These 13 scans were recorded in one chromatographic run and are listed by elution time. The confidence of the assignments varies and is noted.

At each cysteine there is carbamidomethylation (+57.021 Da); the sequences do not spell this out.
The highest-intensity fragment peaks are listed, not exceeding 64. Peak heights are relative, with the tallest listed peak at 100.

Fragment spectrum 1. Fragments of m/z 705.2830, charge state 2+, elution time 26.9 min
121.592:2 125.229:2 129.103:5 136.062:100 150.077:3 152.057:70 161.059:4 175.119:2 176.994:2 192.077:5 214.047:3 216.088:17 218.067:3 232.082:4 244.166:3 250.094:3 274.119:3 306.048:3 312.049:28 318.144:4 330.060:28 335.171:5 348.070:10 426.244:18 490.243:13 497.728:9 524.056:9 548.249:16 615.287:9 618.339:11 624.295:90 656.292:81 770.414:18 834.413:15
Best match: S(ph)FTCSEKPM(ox)AR
Chance of being right: 98%
Matched intensity: 31%
Protein match: Rho guanine nucleotide exchange factor 17 (ARHGEF17, Q96PE2)
Identified fragments: y1 = 175.119; b3-H3PO4 = 318.144; y4-CH4SO = 426.244; y4 = 490.243; y8^2+ = 497.728; y9^2+ = 548.249; y5 = 618.339; precursor-H3PO4^2+ = 656.292; y7-CH4SO = 770.414; y7 = 834.413

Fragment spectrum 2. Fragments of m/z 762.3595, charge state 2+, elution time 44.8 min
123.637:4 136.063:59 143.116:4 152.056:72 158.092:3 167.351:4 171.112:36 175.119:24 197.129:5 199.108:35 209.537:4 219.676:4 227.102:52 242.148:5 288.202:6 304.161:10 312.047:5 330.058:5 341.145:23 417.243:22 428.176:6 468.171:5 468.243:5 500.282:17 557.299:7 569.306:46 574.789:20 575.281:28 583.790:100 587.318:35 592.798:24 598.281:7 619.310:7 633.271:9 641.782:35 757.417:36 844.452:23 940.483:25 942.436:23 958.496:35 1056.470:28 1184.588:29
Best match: LGAPENSGIST(ph)LER
Chance of being right: 80%
Competing matches: LGAPENSGIS(ph)TLER, 20%
Protein match: FERM, ARHGEF and pleckstrin domain-containing protein 1 (FARP1, Q9Y4F1)
Identified fragments under the best match: a2 = 143.116; y1-NH3 = 158.092; b2 = 171.112; y1 = 175.119; int(PE-CO) = 199.108; int(PE) = 227.102; b3 = 242.148; y2 = 304.161; int(PEN) = 341.145; y3 = 417.243; int(PENS) = 428.176; b5 = 468.243; y4-H3PO4 = 500.282; y5-H3PO4 = 587.318; y11-H3PO4^2+ = 592.798; int(PENSGI) = 598.281; y11-NH3^2+ = 633.271; y11^2+ = 641.782; y7-H3PO4 = 757.417; y8-H3PO4 = 844.452; y8 = 942.436; y9-H3PO4 = 958.496; y9 = 1056.470; y11-H3PO4 = 1184.588

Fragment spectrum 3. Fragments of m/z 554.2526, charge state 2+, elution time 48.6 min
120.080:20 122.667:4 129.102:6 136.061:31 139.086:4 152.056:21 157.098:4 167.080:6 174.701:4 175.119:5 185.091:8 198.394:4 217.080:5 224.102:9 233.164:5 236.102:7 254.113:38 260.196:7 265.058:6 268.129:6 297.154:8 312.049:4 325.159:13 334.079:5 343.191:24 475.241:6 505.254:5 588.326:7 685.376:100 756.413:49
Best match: S(ph)PSAPINWR
Chance of being right: 95%
Matched intensity: 61%
Protein match: Mitogen-activated protein kinase kinase kinase 3 (MAP3K3, Q99759)
Identified fragments: int(PS-CO) = 157.098; b2-H3PO4 = 167.080; y1 = 175.119; int(PS) = 185.091; b3-H3PO4 = 254.113; b2 = 265.058; b3-H2O = 334.079; y5^2+ = 343.191; y3 = 475.241; y4 = 588.326; y5 = 685.376; y6 = 756.413

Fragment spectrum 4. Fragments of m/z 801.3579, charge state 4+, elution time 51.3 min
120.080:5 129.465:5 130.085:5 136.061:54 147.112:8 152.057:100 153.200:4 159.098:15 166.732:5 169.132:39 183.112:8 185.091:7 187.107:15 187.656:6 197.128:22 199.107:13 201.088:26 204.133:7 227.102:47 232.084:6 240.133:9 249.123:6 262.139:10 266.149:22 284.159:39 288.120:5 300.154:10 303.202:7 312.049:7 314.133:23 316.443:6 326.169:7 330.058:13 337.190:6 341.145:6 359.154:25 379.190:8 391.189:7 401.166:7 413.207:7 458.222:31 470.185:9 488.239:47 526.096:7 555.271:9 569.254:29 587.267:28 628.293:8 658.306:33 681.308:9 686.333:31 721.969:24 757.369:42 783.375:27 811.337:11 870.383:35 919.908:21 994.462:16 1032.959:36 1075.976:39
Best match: VSAEAEVAPVSPEVTQEVVEEHCAS(ph)PEDK
Chance of being right: 85%
Matched intensity: 41%
Protein match: Microtubule-associated protein 1B (MAP1B, P46821)
Identified fragments: y1-NH3 = 130.085; y1 = 147.112; b2 = 187.107; b3-H2O = 240.133; y2 = 262.139; int(PVS-H2O) = 266.149; int(PVS) = 284.159; int(SAE) = 288.120; int(AEV) = 300.154; int(SPE) = 314.133; int(PEV) = 326.169; int(TQE-H2O) = 341.145; int(TQE) = 359.154; int(AEAE) = 401.166; b5 = 458.222; int(PEVTQ) = 555.271; b6-H2O = 569.254; b6 = 587.267; y6-H3PO4 = 628.293; b7 = 686.333; b8 = 757.369; y15-H3PO4^2+ = 870.383; y16-H3PO4^2+ = 919.908; y18-H3PO4^2+ = 1032.959

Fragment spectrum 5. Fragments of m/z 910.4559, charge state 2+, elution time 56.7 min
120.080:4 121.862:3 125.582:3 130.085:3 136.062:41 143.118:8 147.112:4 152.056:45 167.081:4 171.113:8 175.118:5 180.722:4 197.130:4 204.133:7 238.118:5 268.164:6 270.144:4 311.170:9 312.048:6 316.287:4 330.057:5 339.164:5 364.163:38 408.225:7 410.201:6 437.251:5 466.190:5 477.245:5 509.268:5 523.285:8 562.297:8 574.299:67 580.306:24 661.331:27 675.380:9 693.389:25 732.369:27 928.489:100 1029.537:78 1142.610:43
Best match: GLAS(ph)PTAITPVASPICGK
Chance of being right: 98%
Matched intensity: 74%
Protein match: Supervillin (SVIL, O95425)
Identified fragments: y1-NH3 = 130.085; a2 = 143.118; y1 = 147.112; b2 = 171.113; int(PV) = 197.130; y2 = 204.133; int(PVA) = 268.164; int(PTA) = 270.144; b4-H3PO4 = 311.170; y3 = 364.163; b5-H3PO4 = 408.225; y4 = 477.245; b6-H3PO4 = 509.268; y5 = 574.299; b7-H3PO4 = 580.306; y6 = 661.331; b8-H3PO4 = 693.389; y7 = 732.369; y9 = 928.489; y10 = 1029.537; y11 = 1142.610

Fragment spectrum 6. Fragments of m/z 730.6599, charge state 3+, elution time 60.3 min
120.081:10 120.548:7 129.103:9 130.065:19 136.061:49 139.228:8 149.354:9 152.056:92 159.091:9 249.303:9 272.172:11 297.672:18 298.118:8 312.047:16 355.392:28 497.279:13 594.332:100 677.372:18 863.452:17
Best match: EWSLESSPAQNWT(ph)PPQPR
Chance of being right: 90%
Matched intensity: 43%
Protein match: ADP-ribosylation factor GTPase-activating protein 1 (ARFGAP1, Q8N6T3)
Identified fragments: immonium W = 159.091; y2 = 272.172; y5^2+ = 297.672; b2-H2O = 298.118; y4 = 497.279; y5 = 594.332; y6-H3PO4 = 677.372; y7-H3PO4 = 863.452

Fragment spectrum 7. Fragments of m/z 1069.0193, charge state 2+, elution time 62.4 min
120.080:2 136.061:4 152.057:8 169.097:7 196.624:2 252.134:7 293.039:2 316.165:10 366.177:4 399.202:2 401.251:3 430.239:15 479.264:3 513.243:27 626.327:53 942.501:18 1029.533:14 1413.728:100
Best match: GGT(ph)PAFLPSSLSPQSSLPASR
Chance of being right: 90%
Matched intensity: 89%
Protein match: PDZ and LIM domain protein 2 (PDLIM2, Q96JY6)
Identified fragments: immonium F = 120.080; int(PA) = 169.097; y3-NH3 = 316.165; b5-H3PO4 = 366.177; y4 = 430.239; b6-H3PO4 = 513.243; b7-H3PO4 = 626.327; y9 = 942.501; y10 = 1029.533; y14 = 1413.728

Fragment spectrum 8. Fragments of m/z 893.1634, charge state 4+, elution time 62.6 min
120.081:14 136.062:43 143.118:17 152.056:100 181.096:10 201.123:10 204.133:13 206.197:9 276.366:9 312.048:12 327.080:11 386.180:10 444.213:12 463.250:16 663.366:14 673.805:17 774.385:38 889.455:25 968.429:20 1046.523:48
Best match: GISEDSHLESLQDVGQSAAPTFMIS(ph)PETVTGTGK
Chance of being right: 55%
Identified fragments: immonium F = 120.081; a2 = 143.118; y2 = 204.133; y5 = 463.250; y7 = 663.366; y9 = 889.455; b9 = 968.429

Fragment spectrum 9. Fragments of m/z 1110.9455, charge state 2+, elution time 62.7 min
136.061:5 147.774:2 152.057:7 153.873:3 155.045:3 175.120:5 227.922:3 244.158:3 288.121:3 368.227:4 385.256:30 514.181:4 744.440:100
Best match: SEAEDEDDEDY(ph)VPYVPLR
Chance of being right: 35%
Competing matches: S(ph)EAEDEDDEDYVPYVPLR, 25%
Identified fragments under the best match: y1 = 175.120; b3 = 288.121; y3-NH3 = 368.227; y3 = 385.256; b5-H2O = 514.181; y6 = 744.440

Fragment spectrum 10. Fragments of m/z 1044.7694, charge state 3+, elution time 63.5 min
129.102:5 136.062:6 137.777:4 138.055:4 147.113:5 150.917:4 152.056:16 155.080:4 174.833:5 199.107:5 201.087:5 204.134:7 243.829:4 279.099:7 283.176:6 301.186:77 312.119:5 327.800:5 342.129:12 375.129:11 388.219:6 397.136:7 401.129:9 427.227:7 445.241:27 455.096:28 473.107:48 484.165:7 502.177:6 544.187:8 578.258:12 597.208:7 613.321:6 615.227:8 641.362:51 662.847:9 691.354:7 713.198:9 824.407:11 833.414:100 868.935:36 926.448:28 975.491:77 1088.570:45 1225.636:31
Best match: (ac)-ASES(ph)DTEEFYDAPEDVHLGGGYPVGSPGK
Chance of being right: 60%
Competing matches: (ac)-ASESDT(ph)EEFYDAPEDVHLGGGYPVGSPGK, 25%; (ac)-AS(ph)ESDTEEFYDAPEDVHLGGGYPVGSPGK, 10%
Protein match: WD repeat-containing protein 44 (WDR44, Q5JSH3)
Identified fragments under the best match: y1-H2O = 129.102; y1 = 147.113; int(PG) = 155.080; b2 = 201.087; y2 = 204.134; int(YD) = 279.099; y3-H2O = 283.176; y3 = 301.186; b3-H2O = 312.119; int(PED) = 342.129; y4 = 388.219; y5-H2O = 427.227; y5 = 445.241; int(PEDVH) = 578.258; y13^2+ = 613.321; b6-H3PO4 = 615.227; y7 = 641.362; y14^2+ = 662.847; b6 = 713.198; y17-H2O^2+ = 824.407; y17^2+ = 833.414; y18^2+ = 868.935; y19^2+ = 926.448; y11 = 975.491; y12 = 1088.570; y13 = 1225.636

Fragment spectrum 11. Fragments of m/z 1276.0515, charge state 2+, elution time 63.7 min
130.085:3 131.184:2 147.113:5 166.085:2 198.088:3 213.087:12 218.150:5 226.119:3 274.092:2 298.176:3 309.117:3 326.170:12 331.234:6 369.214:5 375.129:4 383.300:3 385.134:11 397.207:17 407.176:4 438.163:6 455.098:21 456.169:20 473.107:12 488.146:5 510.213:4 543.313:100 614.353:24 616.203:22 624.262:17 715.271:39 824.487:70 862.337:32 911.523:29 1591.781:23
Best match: AGS(ph)EECVFYTDETASPLAPDLAK
Chance of being right: 99%
Matched intensity: 82%
Protein match: Protein MTSS 2 (MTSS2, Q765P7)
Identified fragments: y1-NH3 = 130.085; y1 = 147.113; b3-H3PO4 = 198.088; int(PD) = 213.087; y2 = 218.150; int(SPL) = 298.176; int(PDL) = 326.170; y3 = 331.234; int(ASPL) = 369.214; int(LAPD) = 397.207; int(CVF) = 407.176; b5-H3PO4 = 456.169; y5 = 543.313; y6 = 614.353; b6-H3PO4 = 616.203; b7-H3PO4 = 715.271; y8 = 824.487; b8-H3PO4 = 862.337; y9 = 911.523; y15 = 1591.781

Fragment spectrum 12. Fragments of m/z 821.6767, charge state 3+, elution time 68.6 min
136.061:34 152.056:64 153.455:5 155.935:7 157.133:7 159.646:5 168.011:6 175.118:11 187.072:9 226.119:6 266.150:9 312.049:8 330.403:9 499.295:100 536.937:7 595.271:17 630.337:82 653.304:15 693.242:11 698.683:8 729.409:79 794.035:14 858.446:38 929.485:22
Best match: ALGCCS(ph)LPAES(ph)LDAEVMPQVR
Chance of being right: 90%
Matched intensity: 64%
Protein match: Paraneoplastic antigen-like protein 5 (PNMA5, Q96PV4)
Identified fragments: a2 = 157.133; y1 = 175.118; int(DA) = 187.072; int(PQ) = 226.119; y4 = 499.295; y5 = 630.337; int(PAES(ph)LD) = 693.242; y6 = 729.409; y7 = 858.446; y8 = 929.485

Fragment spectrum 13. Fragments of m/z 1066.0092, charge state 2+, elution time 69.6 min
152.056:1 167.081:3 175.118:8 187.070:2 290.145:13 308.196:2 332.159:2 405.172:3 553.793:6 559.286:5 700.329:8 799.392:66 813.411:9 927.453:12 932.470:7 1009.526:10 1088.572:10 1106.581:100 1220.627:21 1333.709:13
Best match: GELS(ph)PSFLNPPLPPSIDDR
Chance of being right: 90%
Competing matches: GELSPS(ph)FLNPPLPPSIDDR, 5%
Matched intensity: 96%
Protein match: Microtubule-associated protein 1A (MAP1A, P78559)
Identified fragments under the best match: y1 = 175.118; b2 = 187.070; y2 = 290.145; int(PPL) = 308.196; int(PSF) = 332.159; y3 = 405.172; y10^2+ = 553.793; int(PSFLN) = 559.286; b7-H3PO4 = 700.329; y7 = 799.392; b8-H3PO4 = 813.411; b9-H3PO4 = 927.453; y9 = 1009.526; y10-H2O = 1088.572; y10 = 1106.581; y11 = 1220.627; y12 = 1333.709

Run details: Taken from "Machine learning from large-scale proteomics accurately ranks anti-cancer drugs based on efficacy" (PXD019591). Sample organism: Homo sapiens. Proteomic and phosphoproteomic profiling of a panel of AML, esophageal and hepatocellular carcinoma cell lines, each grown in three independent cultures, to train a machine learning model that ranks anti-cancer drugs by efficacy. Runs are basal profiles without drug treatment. The sample: material: cancer cell line. The protein sample was treated with trypsin for digestion. Spectrometer: Q Exactive Plus.